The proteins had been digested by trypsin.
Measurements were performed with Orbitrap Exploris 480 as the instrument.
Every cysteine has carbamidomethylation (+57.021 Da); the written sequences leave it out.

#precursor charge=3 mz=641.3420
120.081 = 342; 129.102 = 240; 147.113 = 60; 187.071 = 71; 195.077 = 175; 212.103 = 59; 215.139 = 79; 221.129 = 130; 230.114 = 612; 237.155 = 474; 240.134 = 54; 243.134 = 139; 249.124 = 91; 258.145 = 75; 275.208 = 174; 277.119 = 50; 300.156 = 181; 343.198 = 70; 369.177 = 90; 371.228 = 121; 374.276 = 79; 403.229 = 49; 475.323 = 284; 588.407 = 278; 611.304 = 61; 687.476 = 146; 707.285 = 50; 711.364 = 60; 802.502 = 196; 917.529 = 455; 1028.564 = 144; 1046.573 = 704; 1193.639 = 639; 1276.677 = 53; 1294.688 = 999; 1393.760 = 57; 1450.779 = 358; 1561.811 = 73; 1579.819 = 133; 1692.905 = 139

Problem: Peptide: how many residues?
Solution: Its length is 17 residues.

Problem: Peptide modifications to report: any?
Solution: Nope.

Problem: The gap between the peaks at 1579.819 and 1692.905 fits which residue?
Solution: The spacing of 113.086 matches leucine or isoleucine (L/I), whose residue mass is 113.084.

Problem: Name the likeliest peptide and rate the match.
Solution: TQLEGVTFEDDVLTVKK
How sure: confident

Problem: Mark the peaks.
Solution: [(120.081, "immonium F"), (129.102, "y1-H2O+"), (147.113, "y1+"), (187.071, "int(EG)"), (212.103, "b2-H2O+"), (215.139, "int(LT)"), (221.129, "int(TF-CO)"), (230.114, "b2+"), (240.134, "int(GVT-H2O)"), (243.134, "int(LE)"), (249.124, "int(TF)"), (258.145, "int(GVT)"), (275.208, "y2+"), (277.119, "int(FE)"), (300.156, "int(LEG)"), (343.198, "b3+"), (374.276, "y3+"), (475.323, "y4+"), (588.407, "y5+"), (611.304, "b6-NH3+"), (687.476, "y6+"), (711.364, "b7-H2O+"), (802.502, "y7+"), (917.529, "y8+"), (1028.564, "y9-H2O+"), (1046.573, "y9+"), (1193.639, "y10+"), (1276.677, "y11-H2O+"), (1294.688, "y11+"), (1393.760, "y12+"), (1450.779, "y13+"), (1561.811, "y14-H2O+"), (1579.819, "y14+"), (1692.905, "y15+")]

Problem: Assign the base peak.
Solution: m/z 1294.688: y11+, the last 11 residues (TFEDDVLTVKK), charge 1+.

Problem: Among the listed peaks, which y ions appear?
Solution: y1, y2, y3, y4, y5, y6, y7, y8, y9, y10, y11, y12, y13, y14 and y15.

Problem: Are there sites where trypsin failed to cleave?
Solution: Cleavage did not occur after K16; the total is 1.

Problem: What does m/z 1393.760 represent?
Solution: m/z 1393.760 = y12+; the last 12 residues (VTFEDDVLTVKK), charge 1+.